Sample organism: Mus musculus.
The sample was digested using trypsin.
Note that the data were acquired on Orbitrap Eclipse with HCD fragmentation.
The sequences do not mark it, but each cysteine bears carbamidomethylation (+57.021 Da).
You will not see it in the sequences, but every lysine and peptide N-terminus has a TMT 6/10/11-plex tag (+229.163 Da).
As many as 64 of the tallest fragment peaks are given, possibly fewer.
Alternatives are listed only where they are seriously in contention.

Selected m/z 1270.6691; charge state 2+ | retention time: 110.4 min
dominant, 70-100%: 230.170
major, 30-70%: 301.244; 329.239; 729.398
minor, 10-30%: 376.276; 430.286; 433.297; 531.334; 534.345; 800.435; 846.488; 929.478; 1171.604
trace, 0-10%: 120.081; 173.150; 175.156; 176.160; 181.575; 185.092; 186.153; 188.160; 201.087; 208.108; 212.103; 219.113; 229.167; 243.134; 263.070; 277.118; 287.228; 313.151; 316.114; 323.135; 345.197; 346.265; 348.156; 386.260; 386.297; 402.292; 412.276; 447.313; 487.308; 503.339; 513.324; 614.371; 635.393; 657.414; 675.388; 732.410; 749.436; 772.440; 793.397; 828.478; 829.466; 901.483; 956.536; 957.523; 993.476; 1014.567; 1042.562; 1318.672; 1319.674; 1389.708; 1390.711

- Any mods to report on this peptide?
  Yes, oxidation on M4.

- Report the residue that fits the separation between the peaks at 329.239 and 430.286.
  For a gap of 101.047, the match is threonine (T), with residue mass 101.048.

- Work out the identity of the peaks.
  y1 at 376.28, y2 at 433.30, y3 at 534.35, y4 at 635.39, y5 at 749.44, y6 at 846.49, b1 at 329.24, b2 at 430.29, b3 at 531.33, b5 at 793.40, b7 at 993.48, y5-17 at 732.41, y6-18 at 828.48, y6-17 at 829.47, y7-18 at 956.54, y7-17 at 957.52, b2-18 at 412.28, b3-18 at 513.32, b4-64 at 614.37, b5-64 at 729.40, b6-64 at 800.44, b7-64 at 929.48, b8-64 at 1042.56, b9-64 at 1171.60, b10-64 at 1318.67, b11-64 at 1389.71, a1 at 301.24, a2 at 402.29, a3 at 503.34, internal-AE at 201.09, internal-PN at 212.10, internal-FA at 219.11, internal-EL at 243.13, internal-M(ox)D at 263.07, internal-EF at 277.12, internal-PNT at 313.15, internal-DAE at 316.11, internal-EFA at 348.16, Imm-F at 120.08, cleaved tag at 230.17, b10-64 iso1 at 1319.67, b11-64 iso1 at 1390.71

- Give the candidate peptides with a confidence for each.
  VTTM(ox)DAELEFAIQPNTTGK [secure]

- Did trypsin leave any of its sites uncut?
  None present.

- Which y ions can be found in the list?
  y1, y2, y3, y4, y5 and y6.